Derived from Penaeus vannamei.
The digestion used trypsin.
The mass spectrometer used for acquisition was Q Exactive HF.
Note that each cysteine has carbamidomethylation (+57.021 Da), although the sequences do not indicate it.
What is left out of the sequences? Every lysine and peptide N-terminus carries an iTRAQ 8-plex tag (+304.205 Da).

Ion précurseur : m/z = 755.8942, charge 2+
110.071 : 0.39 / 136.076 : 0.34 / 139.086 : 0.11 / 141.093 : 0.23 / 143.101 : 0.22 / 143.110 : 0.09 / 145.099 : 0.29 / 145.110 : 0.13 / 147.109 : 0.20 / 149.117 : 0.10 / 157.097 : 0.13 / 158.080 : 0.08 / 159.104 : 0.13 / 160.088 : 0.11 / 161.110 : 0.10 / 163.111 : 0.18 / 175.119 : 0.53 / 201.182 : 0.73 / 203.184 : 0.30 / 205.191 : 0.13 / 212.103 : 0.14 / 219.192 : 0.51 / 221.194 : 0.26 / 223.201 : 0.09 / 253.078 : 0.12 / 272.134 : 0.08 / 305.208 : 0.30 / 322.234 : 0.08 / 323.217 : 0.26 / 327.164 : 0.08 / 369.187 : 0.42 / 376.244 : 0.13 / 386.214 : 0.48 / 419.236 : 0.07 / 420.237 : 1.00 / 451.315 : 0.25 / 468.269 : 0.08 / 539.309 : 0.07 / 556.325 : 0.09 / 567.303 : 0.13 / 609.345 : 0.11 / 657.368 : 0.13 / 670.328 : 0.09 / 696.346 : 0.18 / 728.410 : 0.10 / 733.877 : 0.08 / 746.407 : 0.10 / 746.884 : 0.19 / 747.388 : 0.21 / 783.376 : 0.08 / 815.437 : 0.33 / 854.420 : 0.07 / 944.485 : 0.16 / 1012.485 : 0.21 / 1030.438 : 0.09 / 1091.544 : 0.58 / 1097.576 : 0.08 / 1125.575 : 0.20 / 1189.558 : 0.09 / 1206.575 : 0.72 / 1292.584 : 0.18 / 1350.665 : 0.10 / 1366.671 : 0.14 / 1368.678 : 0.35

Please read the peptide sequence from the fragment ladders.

Charge 2+ and m/z 755.8942 put the neutral mass of the precursor at 1509.774 Da.

The y ions, taken from the C-terminus, build up from water plus a proton (19.018):
y1 175.119: +156.101 = R
y3 386.214: +211.095 = tentatively N + P, order unknown
y5 556.325: +170.111 = tentatively A + V, or G + L/I, order unknown
y6 657.368: +101.043 = T
y7 728.410: +71.042 = A
y8 815.437: +87.027 = S
y9 944.485: +129.048 = E
y10 1091.544: +147.059 = F
Interval from the last y ion to the full peptide (MH+): 419.24 = D with the terminal +304.21

b-ion ladder, read starting at the N-terminus, from a single proton (1.007):
b1 420.237: +419.230 = D with the terminal +304.21
b2 567.303: +147.066 = F
b3 696.346: +129.043 = E
b4 783.376: +87.030 = S
b5 854.420: +71.044 = A
b7 1012.485: +158.065 = tentatively A + S, or G + T, order unknown
b8 1125.575: +113.090 = L/I
Subtracting water and the last b ion from MH+: 367.20 = residues left unassigned

The complement of y 556.325 lies 57.02 from b 1012.485: G

Sequence with mass gaps: DFESATGL<211.095>R. Any L could be I.

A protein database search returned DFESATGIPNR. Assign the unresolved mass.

- PN: calculated 211.096, observed 211.095
Calculated mass 1509.773 Da; observed 1509.774 Da.

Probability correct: 0.99
Fragment annotation:
* 175.119 = y1
* 386.214 = y3
* 556.325 = y5
* 657.368 = y6
* 728.410 = y7
* 815.437 = y8
* 944.485 = y9
* 1091.544 = y10
* 420.237 = b1
* 567.303 = b2
* 696.346 = b3
* 783.376 = b4
* 854.420 = b5
* 1012.485 = b7
* 1125.575 = b8
* 272.134 = y2-17
* 369.187 = y3-17
* 539.309 = a2
* 1097.576 = a8
* 746.884 = parent-18^2
* 747.388 = parent-17^2